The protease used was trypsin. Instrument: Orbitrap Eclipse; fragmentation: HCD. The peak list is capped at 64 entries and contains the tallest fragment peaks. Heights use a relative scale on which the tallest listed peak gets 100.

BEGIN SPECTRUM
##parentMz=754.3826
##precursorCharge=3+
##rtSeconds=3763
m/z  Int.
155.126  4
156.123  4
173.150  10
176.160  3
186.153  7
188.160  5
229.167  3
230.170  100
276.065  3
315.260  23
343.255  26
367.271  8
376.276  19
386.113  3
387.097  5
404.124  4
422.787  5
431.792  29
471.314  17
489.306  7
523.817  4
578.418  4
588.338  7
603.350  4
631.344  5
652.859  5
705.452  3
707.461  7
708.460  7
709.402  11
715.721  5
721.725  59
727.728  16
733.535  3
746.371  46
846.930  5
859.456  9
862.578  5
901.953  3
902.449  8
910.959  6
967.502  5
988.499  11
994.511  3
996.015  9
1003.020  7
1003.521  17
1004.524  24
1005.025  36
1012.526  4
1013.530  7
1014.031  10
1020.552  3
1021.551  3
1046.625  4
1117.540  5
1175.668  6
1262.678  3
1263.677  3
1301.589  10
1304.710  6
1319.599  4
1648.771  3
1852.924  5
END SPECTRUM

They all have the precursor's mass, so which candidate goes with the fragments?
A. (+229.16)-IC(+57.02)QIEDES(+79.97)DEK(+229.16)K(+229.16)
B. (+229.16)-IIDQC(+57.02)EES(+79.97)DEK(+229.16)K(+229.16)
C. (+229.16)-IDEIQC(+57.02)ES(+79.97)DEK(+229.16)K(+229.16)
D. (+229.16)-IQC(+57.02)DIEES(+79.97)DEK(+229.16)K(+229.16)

Candidate D.

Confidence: very high, 99%
Fragment assignments:
* 230.17 = intact tag
* 276.07 = internal-C(+57.02)D
* 315.26 = a1
* 343.26 = b1
* 367.27 = y2^2
* 376.28 = y1
* 404.12 = internal-QC(+57.02)D
* 422.79 = y3-H2O^2
* 431.79 = y3^2
* 471.31 = b2
* 489.31 = y4^2
* 523.82 = y5-H3PO4^2
* 588.34 = y6-H3PO4^2
* 603.35 = a3
* 631.34 = b3
* 652.86 = y7-H3PO4^2
* 709.40 = y8-H3PO4^2
* 721.73 = p-H3PO4^3
* 733.54 = y2
* 746.37 = b4
* 846.93 = y10-H3PO4^2
* 859.46 = b5
* 862.58 = y3
* 910.96 = y11-H3PO4^2
* 988.50 = b6
* 1046.63 = y5-H3PO4
* 1117.54 = b7
* 1175.67 = y6-H3PO4
* 1301.59 = b9-H3PO4
* 1304.71 = y7-H3PO4